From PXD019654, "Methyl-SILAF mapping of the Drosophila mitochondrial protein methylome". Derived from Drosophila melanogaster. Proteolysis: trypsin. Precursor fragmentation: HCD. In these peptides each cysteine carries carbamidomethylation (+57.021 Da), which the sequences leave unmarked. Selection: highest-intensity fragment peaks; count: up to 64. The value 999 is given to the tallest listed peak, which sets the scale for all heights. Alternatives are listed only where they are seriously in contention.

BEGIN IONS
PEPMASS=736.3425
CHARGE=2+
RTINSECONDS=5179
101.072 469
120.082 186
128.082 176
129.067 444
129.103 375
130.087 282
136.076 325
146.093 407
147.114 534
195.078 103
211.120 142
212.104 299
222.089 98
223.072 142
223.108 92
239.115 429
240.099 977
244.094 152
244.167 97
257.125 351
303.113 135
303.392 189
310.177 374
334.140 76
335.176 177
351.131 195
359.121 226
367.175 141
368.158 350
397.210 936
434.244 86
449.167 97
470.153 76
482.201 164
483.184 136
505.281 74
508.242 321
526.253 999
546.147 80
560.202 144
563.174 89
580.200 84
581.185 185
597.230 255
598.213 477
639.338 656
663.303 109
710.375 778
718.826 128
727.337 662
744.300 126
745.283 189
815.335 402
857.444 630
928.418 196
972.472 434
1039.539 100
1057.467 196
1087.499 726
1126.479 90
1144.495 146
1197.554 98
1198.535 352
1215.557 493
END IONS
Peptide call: QQQDDFAIESYK (0.99)
Modified residues: none
Matched intensity: 79%
Bond coverage: 10 of 11
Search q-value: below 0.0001
Protein: Acetyl-CoA acetyltransferase 1, isoform A (Acat1, Q9W3N9)
Observed mass: 1470.670 Da
Order not shown by the fragments: none
Matched peaks:
y1: 147.114
y2: 310.177
y3: 397.210
y4: 526.253
y5: 639.338
y6: 710.375
y7: 857.444
y8: 972.472
y9: 1087.499
y10: 1215.557
b2: 257.125
y1-H2O: 129.103
y1-NH3: 130.087
y4-H2O: 508.242
y10-H2O: 1197.554
y10-NH3: 1198.535
y11-H2O²⁺: 663.303
b2-H2O: 239.115
b2-NH3: 240.099
b3-H2O: 367.175
b3-NH3: 368.158
b4-H2O: 482.201
b4-NH3: 483.184
b5-H2O: 597.230
b5-NH3: 598.213
b6-H2O: 744.300
b6-NH3: 745.283
b7-H2O: 815.335
b8-H2O: 928.418
b9-H2O: 1057.467
b10-H2O: 1144.495
a1: 101.072
prec-H2O²⁺: 727.337
internal QD: 244.094
internal DFA: 334.140
internal QDD: 359.121
internal DDFA: 449.167
Imm-F: 120.082
Imm-Y: 136.076